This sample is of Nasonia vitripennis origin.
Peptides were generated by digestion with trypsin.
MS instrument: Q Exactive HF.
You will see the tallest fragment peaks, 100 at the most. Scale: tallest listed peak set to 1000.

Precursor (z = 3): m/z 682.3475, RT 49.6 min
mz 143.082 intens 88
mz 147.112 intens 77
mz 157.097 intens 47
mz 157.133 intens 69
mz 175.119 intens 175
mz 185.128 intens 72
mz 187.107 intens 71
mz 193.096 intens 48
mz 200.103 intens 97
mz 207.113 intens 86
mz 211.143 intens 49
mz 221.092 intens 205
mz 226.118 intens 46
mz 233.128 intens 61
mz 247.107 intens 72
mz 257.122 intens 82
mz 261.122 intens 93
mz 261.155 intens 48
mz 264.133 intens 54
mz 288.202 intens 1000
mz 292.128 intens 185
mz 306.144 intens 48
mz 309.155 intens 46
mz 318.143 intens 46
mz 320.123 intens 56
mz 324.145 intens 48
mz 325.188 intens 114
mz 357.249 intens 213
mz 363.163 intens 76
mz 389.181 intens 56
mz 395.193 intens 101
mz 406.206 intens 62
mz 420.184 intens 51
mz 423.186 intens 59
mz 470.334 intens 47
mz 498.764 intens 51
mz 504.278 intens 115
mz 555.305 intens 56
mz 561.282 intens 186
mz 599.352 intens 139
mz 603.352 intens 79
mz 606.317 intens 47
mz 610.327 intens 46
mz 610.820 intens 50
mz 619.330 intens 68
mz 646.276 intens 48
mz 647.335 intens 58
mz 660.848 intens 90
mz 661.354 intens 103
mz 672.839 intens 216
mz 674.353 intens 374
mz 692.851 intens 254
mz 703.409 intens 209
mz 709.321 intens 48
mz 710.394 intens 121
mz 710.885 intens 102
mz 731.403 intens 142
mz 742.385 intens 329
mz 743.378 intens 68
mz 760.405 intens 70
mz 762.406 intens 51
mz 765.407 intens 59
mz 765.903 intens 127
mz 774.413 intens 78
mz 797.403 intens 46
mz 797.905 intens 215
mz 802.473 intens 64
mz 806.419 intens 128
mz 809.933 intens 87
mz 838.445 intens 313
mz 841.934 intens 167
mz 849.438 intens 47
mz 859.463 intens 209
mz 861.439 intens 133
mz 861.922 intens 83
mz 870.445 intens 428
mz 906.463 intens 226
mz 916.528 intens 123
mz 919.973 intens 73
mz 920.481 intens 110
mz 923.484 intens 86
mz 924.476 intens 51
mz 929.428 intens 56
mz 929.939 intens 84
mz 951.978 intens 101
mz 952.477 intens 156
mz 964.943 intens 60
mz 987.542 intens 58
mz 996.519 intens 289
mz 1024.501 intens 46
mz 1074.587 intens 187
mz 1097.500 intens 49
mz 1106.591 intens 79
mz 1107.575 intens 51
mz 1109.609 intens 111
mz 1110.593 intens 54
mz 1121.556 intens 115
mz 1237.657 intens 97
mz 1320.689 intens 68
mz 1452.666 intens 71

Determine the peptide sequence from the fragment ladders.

Converting the precursor at m/z 682.3475 (3+) to neutral mass gives 2044.021 Da.

y series read C-terminus first; origin at water plus a proton (19.018):
y1 175.119: +156.101 = R
y2 288.202: +113.083 = L/I
y4 504.278: +216.076 = maybe D + T, or E + S; order not shown
y5 603.352: +99.074 = V
y6 731.403: +128.051 = Q
y7 859.463: +128.060 = Q
y8 996.519: +137.056 = H
y9 1109.609: +113.090 = L/I
y10 1237.657: +128.048 = Q
From the last y ion to the intact peptide (MH+): 807.37 = a stretch that the mass alone does not identify

b ladder, starting at 1.007 for a proton, read from the N-terminus:
b2 143.082: +142.075 = maybe A + A
b3 306.144: +163.062 = Y
b4 363.163: +57.019 = G

b 363.163 plus y 1237.657 differs from the neutral mass plus two protons by 445.22 = a stretch that the mass alone does not identify

Reading, N- to C-terminus: <142.075>YG<445.22>QLHQQV<216.076>LR (unresolved stretches are given as masses). L is written for L/I.

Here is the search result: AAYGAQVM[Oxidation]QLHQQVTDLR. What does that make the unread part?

142.075 = AA (calculated 142.074)
445.22 = AQVM[Oxidation] (calculated 445.200)
216.076 = TD (calculated 216.075)
The whole peptide comes to 2044.016 Da, against 2044.021 measured.

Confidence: firm, 99%
Explained peaks:
143.082	b2+
175.119	y1+
193.096	internal YG-CO
200.103	internal AQ
221.092	internal YG
257.122	internal QQ
288.202	y2+
292.128	internal AYG
306.144	b3+
363.163	b4+
420.184	internal YGAQ
498.764	y8++
504.278	y4+
555.305	y9++
603.352	y5+
610.327	y10-H2O++
610.820	y10-NH3++
619.330	y10++
692.851	y11++
731.403	y6+
742.385	y12++
774.413	y13-CH4SO++
797.403	y13-H2O++
797.905	y13-NH3++
806.419	y13++
809.933	y14-CH4SO++
838.445	y15-CH4SO++
841.934	y14++
859.463	y7+
861.439	y15-H2O++
861.922	y15-NH3++
870.445	y15++
919.973	y16-CH4SO++
920.481	y16-CH4SO++ M+1
951.978	y16++
952.477	y16++ M+1
996.519	y8+
1109.609	y9+
1237.657	y10+